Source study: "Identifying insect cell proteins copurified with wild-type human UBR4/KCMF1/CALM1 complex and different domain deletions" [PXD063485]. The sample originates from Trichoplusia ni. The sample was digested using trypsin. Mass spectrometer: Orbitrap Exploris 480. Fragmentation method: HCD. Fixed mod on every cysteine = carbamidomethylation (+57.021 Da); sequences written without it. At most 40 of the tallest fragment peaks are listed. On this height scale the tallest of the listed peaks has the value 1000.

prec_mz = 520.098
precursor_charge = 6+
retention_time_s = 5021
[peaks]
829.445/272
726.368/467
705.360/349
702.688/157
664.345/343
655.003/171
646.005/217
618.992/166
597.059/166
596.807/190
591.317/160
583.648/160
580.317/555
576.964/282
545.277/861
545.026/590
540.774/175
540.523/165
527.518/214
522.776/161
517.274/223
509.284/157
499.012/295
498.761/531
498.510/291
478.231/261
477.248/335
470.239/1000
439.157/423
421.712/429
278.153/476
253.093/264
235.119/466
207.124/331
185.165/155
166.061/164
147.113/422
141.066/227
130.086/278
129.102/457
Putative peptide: ADHDLRALHDLLRDSPHVDPHNLAEMK
Confidence: 90%
Not ruled out: none close
Elemental formula: C133H211N43O42S; Calculated monoisotopic mass: 3114.5417 Da; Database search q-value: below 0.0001; Observed mass: 3114.544 Da; Residues whose order the peaks leave open: A1-D4, L5-S15, P16-H17, V18-D19, A24-E25
Annotation: 470.239 = y(8)++ | 278.153 = y(2) | 726.368 = b(19)+++ | 129.102 = y(1)-H2O | 421.712 = y(7)++ | 439.157 = b(4) | 147.113 = y(1) | 705.360 = y(6) | 576.964 = b(15)+++ | 130.086 = y(1)-NH3 | 478.231 = y(4) | 655.003 = b(17)+++ | 591.317 = y(5)